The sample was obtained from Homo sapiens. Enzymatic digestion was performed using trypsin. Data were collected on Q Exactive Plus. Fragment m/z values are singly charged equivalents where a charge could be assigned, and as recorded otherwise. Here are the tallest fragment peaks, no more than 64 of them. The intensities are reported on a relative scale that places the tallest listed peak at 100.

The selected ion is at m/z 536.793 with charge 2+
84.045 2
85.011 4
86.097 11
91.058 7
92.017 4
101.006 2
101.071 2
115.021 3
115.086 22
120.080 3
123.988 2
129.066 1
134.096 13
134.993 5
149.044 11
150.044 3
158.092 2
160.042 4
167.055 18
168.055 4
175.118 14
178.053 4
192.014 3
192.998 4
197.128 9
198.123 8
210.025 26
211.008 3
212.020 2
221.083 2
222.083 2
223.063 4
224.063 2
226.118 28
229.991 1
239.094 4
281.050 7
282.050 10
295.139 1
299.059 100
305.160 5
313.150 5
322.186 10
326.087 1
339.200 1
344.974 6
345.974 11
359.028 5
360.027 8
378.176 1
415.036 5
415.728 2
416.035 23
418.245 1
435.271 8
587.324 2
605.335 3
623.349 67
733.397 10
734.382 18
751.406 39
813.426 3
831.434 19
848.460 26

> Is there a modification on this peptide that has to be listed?
Yes, the peptide is modified: cyclisation to pyroglutamate on the N-terminus.

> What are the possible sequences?
- [Gln->pyro-Glu]-QLPQSTLFR, probability 0.99

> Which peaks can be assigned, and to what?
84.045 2 a1
85.011 4 unassigned
86.097 11 Imm-L/I
91.058 7 unassigned
92.017 4 unassigned
101.006 2 unassigned
101.071 2 Imm-Q
115.021 3 unassigned
115.086 22 unassigned
120.080 3 Imm-F
123.988 2 unassigned
129.066 1 unassigned
134.096 13 unassigned
134.993 5 unassigned
149.044 11 unassigned
150.044 3 unassigned
158.092 2 y1-NH3
160.042 4 unassigned
167.055 18 unassigned
168.055 4 unassigned
175.118 14 y1
178.053 4 unassigned
192.014 3 unassigned
192.998 4 unassigned
197.128 9 a2
198.123 8 unassigned
210.025 26 unassigned
211.008 3 unassigned
212.020 2 unassigned
221.083 2 unassigned
222.083 2 unassigned
223.063 4 unassigned
224.063 2 unassigned
226.118 28 unassigned
229.991 1 unassigned
239.094 4 unassigned
281.050 7 unassigned
282.050 10 unassigned
295.139 1 internal PQS-H2O
299.059 100 unassigned
305.160 5 y2-NH3
313.150 5 internal PQS
322.186 10 y2
326.087 1 unassigned
339.200 1 internal LPQ
344.974 6 unassigned
345.974 11 unassigned
359.028 5 unassigned
360.027 8 unassigned
378.176 1 unassigned
415.036 5 unassigned
415.728 2 y7-H2O(2+)
416.035 23 unassigned
418.245 1 y3-NH3
435.271 8 y3
587.324 2 unassigned
605.335 3 y5-H2O
623.349 67 y5
733.397 10 unassigned
734.382 18 unassigned
751.406 39 unassigned
813.426 3 unassigned
831.434 19 y7-NH3
848.460 26 y7

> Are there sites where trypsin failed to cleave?
There are none.

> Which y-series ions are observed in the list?
y1, y2, y3, y5 and y7.

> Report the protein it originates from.
Serpin B7 (SERPINB7, O75635), residues 348 to 356.